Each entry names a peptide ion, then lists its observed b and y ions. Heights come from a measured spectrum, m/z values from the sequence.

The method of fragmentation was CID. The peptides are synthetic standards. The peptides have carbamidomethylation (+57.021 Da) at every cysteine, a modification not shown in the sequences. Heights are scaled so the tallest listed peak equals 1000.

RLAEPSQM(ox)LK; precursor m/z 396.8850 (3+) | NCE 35
(929.451 : 1) b8
(919.455 : 1) y8
(848.418 : 1) y7
(782.416 : 1) b7
(719.376 : 61) y6
(654.357 : 9) b6
(622.323 : 42) y5
(567.325 : 10) b5
(535.291 : 153) y4
(521.771 : 124) b9²⁺
(470.272 : 1000) b4
(465.229 : 6) b8²⁺
(460.231 : 7) y8²⁺
(424.713 : 11) y7²⁺
(407.232 : 109) y3
(391.711 : 17) b7²⁺
(341.230 : 540) b3
(327.682 : 221) b6²⁺
(284.166 : 26) b5²⁺
(270.192 : 96) b2
(260.197 : 36) y2
(235.640 : 101) b4²⁺
(171.118 : 10) b3²⁺
(147.113 : 40) y1
(130.602 : 88) y2²⁺

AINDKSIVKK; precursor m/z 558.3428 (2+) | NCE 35
(1044.641 : 1) y9
(969.573 : 502) b9
(931.557 : 487) y8
(841.478 : 745) b8
(817.514 : 216) y7
(742.409 : 204) b7
(702.487 : 624) y6
(629.325 : 64) b6
(574.392 : 340) y5
(542.293 : 127) b5
(522.824 : 210) y9²⁺
(487.360 : 53) y4
(485.290 : 50) b9²⁺
(466.282 : 1000) y8²⁺
(421.243 : 1) b8²⁺
(414.198 : 336) b4
(409.261 : 19) y7²⁺
(374.276 : 104) y3
(351.747 : 31) y6²⁺
(315.166 : 1) b6²⁺
(299.171 : 77) b3
(275.208 : 162) y2
(185.128 : 117) b2

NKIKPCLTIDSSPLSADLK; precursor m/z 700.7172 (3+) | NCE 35
(1616.820 : 9) y15
(1359.737 : 19) y13
(1357.714 : 29) b12
(1270.682 : 13) b11
(1246.652 : 67) y12
(1183.650 : 21) b10
(1145.605 : 195) y11
(1068.623 : 59) b9
(1032.521 : 770) y10
(993.551 : 65) y18²⁺
(977.519 : 199) b18²⁺
(955.539 : 133) b8
(929.503 : 887) y17²⁺
(920.977 : 725) b17²⁺
(917.494 : 537) y9
(872.961 : 420) y16²⁺
(863.464 : 88) b16²⁺
(854.492 : 162) b7
(830.462 : 480) y8
(808.914 : 472) y15²⁺
(784.429 : 71) b14²⁺
(760.387 : 88) y14²⁺
(743.430 : 1000) y7
(741.408 : 91) b6
(727.887 : 70) b13²⁺
(680.372 : 400) y13²⁺
(679.361 : 729) b12²⁺
(646.377 : 112) y6
(635.845 : 163) b11²⁺
(623.830 : 297) y12²⁺
(592.329 : 579) b10²⁺
(581.377 : 73) b5
(573.306 : 171) y11²⁺
(534.815 : 357) b9²⁺
(533.293 : 126) y5
(484.324 : 192) b4
(478.273 : 146) b8²⁺
(459.251 : 55) y9²⁺
(446.261 : 84) y4
(427.749 : 89) b7²⁺
(415.735 : 44) y8²⁺
(375.224 : 115) y3
(372.219 : 143) y7²⁺
(371.207 : 79) b6²⁺
(356.229 : 213) b3
(291.192 : 8) b5²⁺
(267.150 : 12) y5²⁺
(260.197 : 126) y2
(243.145 : 126) b2

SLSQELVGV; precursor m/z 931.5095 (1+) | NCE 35
(814.430 : 452) b8
(757.409 : 1000) b7
(731.393 : 68) y7
(658.341 : 202) b6
(644.361 : 62) y6
(545.257 : 46) b5
(516.303 : 21) y5
(416.214 : 13) b4

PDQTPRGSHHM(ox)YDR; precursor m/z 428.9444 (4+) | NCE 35
(976.460 : 5) b9
(839.401 : 12) b8
(769.826 : 2) b13²⁺
(752.369 : 2) b7
(737.304 : 20) y5
(712.312 : 13) b12²⁺
(695.347 : 2) b6
(686.812 : 26) y11²⁺
(636.289 : 18) y10²⁺
(600.245 : 142) y4
(587.762 : 17) y9²⁺
(557.263 : 36) b10²⁺
(539.246 : 1000) b5
(539.239 : 1000) y13³⁺
(500.897 : 258) y12³⁺
(488.733 : 492) b9²⁺
(481.201 : 34) y7²⁺
(475.211 : 277) b12³⁺
(458.211 : 108) y11³⁺
(453.209 : 140) y3
(442.193 : 36) b4
(437.685 : 22) y6²⁺
(420.856 : 381) b11³⁺
(420.204 : 831) b8²⁺
(392.177 : 7) y9³⁺
(371.844 : 108) b10³⁺
(369.155 : 618) y5²⁺
(348.177 : 45) b6²⁺
(341.146 : 77) b3
(321.136 : 15) y7³⁺
(300.626 : 32) y4²⁺
(290.146 : 3) y2
(246.439 : 5) y5³⁺
(227.108 : 5) y3²⁺
(213.087 : 69) b2
(175.119 : 92) y1
(145.577 : 3) y2²⁺

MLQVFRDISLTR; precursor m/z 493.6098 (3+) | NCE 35
(1090.571 : 1) b9
(1003.539 : 3) b8
(890.455 : 22) b7
(860.495 : 1) y7
(775.428 : 5) b6
(704.394 : 27) y6
(674.391 : 232) y11²⁺
(652.855 : 3) b11²⁺
(619.327 : 159) b5
(617.849 : 1000) y10²⁺
(602.331 : 4) b10²⁺
(589.367 : 15) y5
(553.819 : 179) y9²⁺
(545.789 : 20) b9²⁺
(504.285 : 108) y8²⁺
(502.273 : 28) b8²⁺
(476.283 : 170) y4
(472.259 : 38) b4
(445.731 : 38) b7²⁺
(430.751 : 30) y7²⁺
(389.251 : 33) y3
(388.218 : 42) b6²⁺
(373.190 : 51) b3
(295.187 : 3) y5²⁺
(276.167 : 11) y2
(245.132 : 91) b2
(238.645 : 5) y4²⁺
(195.129 : 1) y3²⁺
(175.119 : 2) y1

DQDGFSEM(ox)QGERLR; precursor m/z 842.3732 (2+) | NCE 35
(1509.627 : 16) b13
(1440.654 : 1) y12
(1396.543 : 5) b12
(1325.627 : 1) y11
(1240.442 : 6) b11
(1111.400 : 2) b10
(1054.378 : 1) b9
(926.320 : 3) b8
(905.462 : 20) y7
(784.860 : 939) y13²⁺
(779.284 : 13) b7
(758.427 : 13) y6
(755.317 : 12) b13²⁺
(720.830 : 52) y12²⁺
(698.775 : 8) b12²⁺
(663.317 : 1000) y11²⁺
(650.242 : 7) b6
(634.806 : 6) y10²⁺
(630.368 : 10) y5
(573.347 : 4) y4
(563.210 : 4) b5
(561.272 : 6) y9²⁺
(517.756 : 13) y8²⁺
(453.235 : 25) y7²⁺
(444.304 : 50) y3
(416.141 : 3) b4
(359.120 : 3) b3
(288.203 : 12) y2
(244.093 : 3) b2

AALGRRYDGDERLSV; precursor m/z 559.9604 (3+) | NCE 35
(1204.571 : 1) b11
(1075.528 : 1) b10
(1053.485 : 10) y9
(960.501 : 1) b9
(903.480 : 1) b8
(890.421 : 9) y8
(788.453 : 2) b7
(780.898 : 2) b14²⁺
(775.394 : 251) y7
(768.400 : 2) y13²⁺
(737.381 : 4) b13²⁺
(718.373 : 8) y6
(711.858 : 6) y12²⁺
(683.347 : 4) y11²⁺
(680.839 : 4) b12²⁺
(625.389 : 3) b6
(605.297 : 16) y10²⁺
(603.346 : 263) y5
(602.789 : 28) b11²⁺
(538.268 : 328) b10²⁺
(527.246 : 1000) y9²⁺
(480.754 : 10) b9²⁺
(474.303 : 35) y4
(469.288 : 9) b5
(452.243 : 631) b8²⁺
(394.730 : 13) b7²⁺
(388.201 : 1) y7²⁺
(359.690 : 2) y6²⁺
(318.202 : 1) y3
(313.198 : 26) b6²⁺
(313.187 : 26) b4
(302.177 : 1) y5²⁺
(256.166 : 3) b3
(235.148 : 1) b5²⁺
(205.118 : 8) y2

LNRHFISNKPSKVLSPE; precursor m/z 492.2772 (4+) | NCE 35
(1185.647 : 1) y11
(1110.617 : 4) b9
(984.572 : 4) y9
(982.522 : 29) b8
(868.479 : 11) b7
(861.494 : 23) b15²⁺
(856.477 : 148) y8
(781.447 : 86) b6
(761.436 : 76) b13²⁺
(759.425 : 56) y7
(723.404 : 296) y13²⁺
(711.902 : 31) b12²⁺
(672.393 : 34) y6
(668.363 : 152) b5
(649.869 : 461) y12²⁺
(647.854 : 54) b11²⁺
(618.339 : 271) y16³⁺
(607.016 : 208) b16³⁺
(604.338 : 30) b10²⁺
(593.327 : 692) y11²⁺
(580.325 : 65) y15³⁺
(555.812 : 607) b9²⁺
(549.811 : 41) y10²⁺
(545.654 : 239) b14³⁺
(544.298 : 30) y5
(521.294 : 500) b4
(507.960 : 118) b13³⁺
(482.605 : 72) y13³⁺
(474.937 : 146) b12³⁺
(445.229 : 15) y4
(434.743 : 161) b7²⁺
(433.582 : 103) y12³⁺
(432.239 : 64) b11³⁺
(428.742 : 403) y8²⁺
(403.228 : 87) b10³⁺
(395.887 : 13) y11³⁺
(391.227 : 685) b6²⁺
(384.235 : 56) b3
(380.216 : 20) y7²⁺
(370.877 : 20) b9³⁺
(366.877 : 22) y10³⁺
(336.700 : 16) y6²⁺
(334.685 : 422) b5²⁺
(332.145 : 140) y3
(328.862 : 7) y9³⁺
(328.179 : 15) b8³⁺
(290.164 : 5) b7³⁺
(261.154 : 160) b6³⁺
(261.151 : 160) b4²⁺
(245.113 : 1000) y2
(228.134 : 23) b2
(148.060 : 30) y1

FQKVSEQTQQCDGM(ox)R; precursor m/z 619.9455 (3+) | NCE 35
(1204.596 : 37) b10
(1139.457 : 4) y9
(1076.537 : 106) b9
(1011.398 : 121) y8
(948.479 : 151) b8
(910.351 : 206) y7
(855.880 : 46) y14²⁺
(847.431 : 289) b7
(842.359 : 55) b14²⁺
(791.851 : 814) y13²⁺
(782.292 : 1000) y6
(768.841 : 20) b13²⁺
(740.330 : 175) b12²⁺
(727.804 : 181) y12²⁺
(719.372 : 250) b6
(682.817 : 95) b11²⁺
(678.269 : 208) y11²⁺
(654.233 : 843) y5
(634.753 : 44) y10²⁺
(602.801 : 533) b10²⁺
(590.330 : 213) b5
(538.772 : 309) b9²⁺
(506.203 : 330) y8²⁺
(503.298 : 235) b4
(494.203 : 331) y4
(474.743 : 115) b8²⁺
(455.679 : 163) y7²⁺
(424.219 : 79) b7²⁺
(404.229 : 116) b3
(391.650 : 118) y6²⁺
(379.176 : 231) y3
(360.190 : 8) b6²⁺
(327.620 : 76) y5²⁺
(322.154 : 26) y2
(295.668 : 9) b5²⁺
(276.134 : 283) b2
(202.618 : 3) b3²⁺
(175.119 : 5) y1

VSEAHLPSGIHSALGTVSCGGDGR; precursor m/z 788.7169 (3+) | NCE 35
(1840.897 : 1) y19
(1727.813 : 6) y18
(1656.870 : 5) b17
(1630.760 : 1) y17
(1557.802 : 1) b16
(1543.728 : 1) y16
(1456.754 : 3) b15
(1399.733 : 17) b14
(1373.623 : 14) y14
(1286.649 : 18) b13
(1236.564 : 161) y13
(1215.612 : 94) b12
(1149.532 : 146) y12
(1128.580 : 40) b11
(1095.516 : 29) b23²⁺
(1089.521 : 46) y22²⁺
(1078.495 : 306) y11
(1067.005 : 318) b22²⁺
(1025.000 : 60) y21²⁺
(1009.492 : 44) b21²⁺
(991.521 : 173) b10
(989.482 : 270) y20²⁺
(980.981 : 111) b20²⁺
(965.411 : 811) y10
(952.470 : 70) b19²⁺
(920.952 : 337) y19²⁺
(908.389 : 224) y9
(878.437 : 24) b9
(872.455 : 229) b18²⁺
(864.410 : 1000) y18²⁺
(828.939 : 371) b17²⁺
(821.415 : 89) b8
(815.884 : 51) y17²⁺
(807.341 : 230) y8
(779.405 : 825) b16²⁺
(772.368 : 123) y16²⁺
(743.857 : 27) y15²⁺
(734.383 : 28) b7
(728.881 : 400) b15²⁺
(708.273 : 679) y7
(700.370 : 870) b14²⁺
(687.315 : 174) y14²⁺
(643.828 : 506) b13²⁺
(637.330 : 561) b6
(621.241 : 224) y6
(618.786 : 42) y13²⁺
(608.309 : 256) b12²⁺
(575.269 : 61) y12²⁺
(564.793 : 144) b11²⁺
(539.751 : 27) y11²⁺
(524.246 : 123) b5
(496.264 : 55) b10²⁺
(483.209 : 19) y10²⁺
(461.210 : 96) y5
(439.722 : 11) b9²⁺
(411.211 : 9) b8²⁺
(404.189 : 9) y4
(404.174 : 9) y8²⁺
(387.187 : 27) b4
(347.167 : 11) y3
(319.169 : 2) b6²⁺
(316.150 : 6) b3
(311.124 : 6) y6²⁺
(232.140 : 56) y2
(231.109 : 3) y5²⁺

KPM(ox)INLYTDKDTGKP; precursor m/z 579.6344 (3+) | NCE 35
(1493.730 : 1) b13
(1436.709 : 1) b12
(1364.706 : 1) y12
(1335.661 : 3) b11
(1251.622 : 1) y11
(1220.634 : 2) b10
(1137.579 : 2) y10
(1092.539 : 18) b9
(1024.495 : 4) y9
(977.512 : 8) b8
(876.465 : 25) b7
(861.431 : 28) y8
(811.416 : 1000) b14²⁺
(804.901 : 35) y14²⁺
(760.384 : 16) y7
(756.374 : 33) y13²⁺
(747.369 : 112) b13²⁺
(718.858 : 31) b12²⁺
(713.401 : 84) b6
(682.856 : 7) y12²⁺
(668.334 : 149) b11²⁺
(645.357 : 35) y6
(626.314 : 4) y11²⁺
(610.821 : 5) b10²⁺
(600.317 : 22) b5
(569.293 : 19) y10²⁺
(517.262 : 20) y5
(512.751 : 8) y9²⁺
(489.260 : 16) b8²⁺
(486.274 : 10) b4
(438.736 : 7) b7²⁺
(431.219 : 10) y8²⁺
(402.235 : 45) y4
(380.695 : 5) y7²⁺
(373.190 : 4) b3
(357.204 : 7) b6²⁺
(323.182 : 19) y6²⁺
(301.187 : 6) y3
(300.662 : 6) b5²⁺
(259.134 : 1) y5²⁺
(244.166 : 6) y2
(226.155 : 11) b2
(187.099 : 2) b3²⁺

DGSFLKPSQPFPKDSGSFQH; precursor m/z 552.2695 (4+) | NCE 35
(1374.644 : 1) y12
(1204.600 : 1) b11
(1017.508 : 5) y18²⁺
(1002.464 : 16) y9
(960.479 : 58) b9
(905.411 : 10) y8
(900.457 : 9) y16²⁺
(888.434 : 9) b17²⁺
(832.420 : 69) b8
(816.407 : 37) b15²⁺
(779.868 : 53) y14²⁺
(777.316 : 35) y7
(745.388 : 24) b7
(731.341 : 22) y13²⁺
(715.377 : 28) b13²⁺
(697.681 : 64) y19³⁺
(687.826 : 57) y12²⁺
(684.334 : 52) b19³⁺
(678.674 : 158) y18³⁺
(662.289 : 46) y6
(651.330 : 55) b12²⁺
(649.664 : 804) y17³⁺
(648.335 : 81) b6
(641.648 : 83) b18³⁺
(623.796 : 1000) y11²⁺
(602.803 : 40) b11²⁺
(592.625 : 37) b17³⁺
(575.270 : 64) y10²⁺
(575.257 : 64) y5
(563.614 : 129) b16³⁺
(562.946 : 83) y15³⁺
(529.269 : 160) b10²⁺
(520.248 : 253) y14³⁺
(520.240 : 253) b5
(518.236 : 117) y4
(515.596 : 82) b14³⁺
(501.736 : 209) y9²⁺
(487.897 : 77) y13³⁺
(480.743 : 298) b9²⁺
(477.254 : 56) b13³⁺
(458.886 : 43) y12³⁺
(453.209 : 81) y8²⁺
(431.204 : 44) y3
(416.714 : 536) b8²⁺
(407.156 : 61) b4
(389.162 : 100) y7²⁺
(373.198 : 18) b7²⁺
(331.648 : 10) y6²⁺
(302.475 : 13) y8³⁺
(288.132 : 11) y5²⁺
(284.135 : 70) y2
(260.088 : 63) b3
(259.622 : 18) y4²⁺
(216.106 : 11) y3²⁺
(173.056 : 21) b2
(156.077 : 24) y1